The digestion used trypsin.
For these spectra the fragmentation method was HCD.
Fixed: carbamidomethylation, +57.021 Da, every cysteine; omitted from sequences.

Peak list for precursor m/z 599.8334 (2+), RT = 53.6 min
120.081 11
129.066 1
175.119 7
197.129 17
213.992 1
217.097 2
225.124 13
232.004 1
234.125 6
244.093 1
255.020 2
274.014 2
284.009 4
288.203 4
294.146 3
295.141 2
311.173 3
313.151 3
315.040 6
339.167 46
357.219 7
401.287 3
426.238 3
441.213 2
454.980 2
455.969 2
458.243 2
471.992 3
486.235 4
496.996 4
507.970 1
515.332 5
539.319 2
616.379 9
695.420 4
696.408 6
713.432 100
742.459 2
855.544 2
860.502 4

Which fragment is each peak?
- y6+, 713.432
- b3+, 339.167
- a2+, 197.129
- b2+, 225.124
- immonium F, 120.081
- y5+, 616.379
- y6++, 357.219
- y1+, 175.119
- y6-NH3+, 696.408
- y4+, 515.332
- b4+, 486.235
- y7+, 860.502
- y6-H2O+, 695.420
- y2+, 288.203
- internal-PTNL, 426.238
- y3+, 401.287
- a3+, 311.173
- internal-PTN, 313.151
- a4+, 458.243
- internal-PTNLI, 539.319
- internal-PTN-H2O, 295.141

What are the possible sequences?
(-17.03)-QINFPTNLIR
Certainty: secure, 99%

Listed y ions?
y1, y2, y3, y4, y5, y6 and y7.